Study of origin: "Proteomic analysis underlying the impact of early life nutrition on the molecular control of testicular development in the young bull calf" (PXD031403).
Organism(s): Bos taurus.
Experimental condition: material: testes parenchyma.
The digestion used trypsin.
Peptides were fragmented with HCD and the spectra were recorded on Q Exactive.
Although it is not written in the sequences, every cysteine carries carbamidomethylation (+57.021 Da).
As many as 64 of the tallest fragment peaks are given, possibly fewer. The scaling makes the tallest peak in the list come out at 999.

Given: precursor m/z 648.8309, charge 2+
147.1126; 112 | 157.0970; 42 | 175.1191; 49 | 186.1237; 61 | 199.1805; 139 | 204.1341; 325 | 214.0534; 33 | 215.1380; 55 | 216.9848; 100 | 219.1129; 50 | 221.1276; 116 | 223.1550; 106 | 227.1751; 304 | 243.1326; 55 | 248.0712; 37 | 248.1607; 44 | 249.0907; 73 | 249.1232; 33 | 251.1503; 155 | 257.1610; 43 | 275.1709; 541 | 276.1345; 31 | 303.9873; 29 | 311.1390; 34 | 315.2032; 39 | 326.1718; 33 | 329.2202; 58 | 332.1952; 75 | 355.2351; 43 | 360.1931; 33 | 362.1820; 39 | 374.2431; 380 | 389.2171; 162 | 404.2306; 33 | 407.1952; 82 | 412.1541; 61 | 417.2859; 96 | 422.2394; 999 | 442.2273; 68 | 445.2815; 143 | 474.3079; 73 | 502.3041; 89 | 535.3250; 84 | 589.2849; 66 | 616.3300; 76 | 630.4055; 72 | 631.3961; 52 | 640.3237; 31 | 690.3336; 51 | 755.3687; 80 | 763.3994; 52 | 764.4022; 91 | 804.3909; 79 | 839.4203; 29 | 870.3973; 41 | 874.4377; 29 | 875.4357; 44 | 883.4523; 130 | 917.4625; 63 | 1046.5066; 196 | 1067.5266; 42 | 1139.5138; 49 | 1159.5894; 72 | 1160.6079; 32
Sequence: HLEISQEIGDR
Reliability: strong
Mods: none
Calculated mass: 1295.6470 Da
Cleavages seen: 6 of 10
From protein: G-protein-signaling modulator 1 (GPSM1, A0A3Q1MKT3)
Protein positions: 384-394
Protein's organism: Bos taurus
Residues the ladder does not order: S5-Q6, E7-D10
Identified fragments:
175.1191 y1
223.1550 a2
251.1503 b2
362.1820 b3-H2O
589.2849 y5
640.3237 parent-NH3^2+
804.3909 y7
917.4625 y8
1046.5066 y9
1159.5894 y10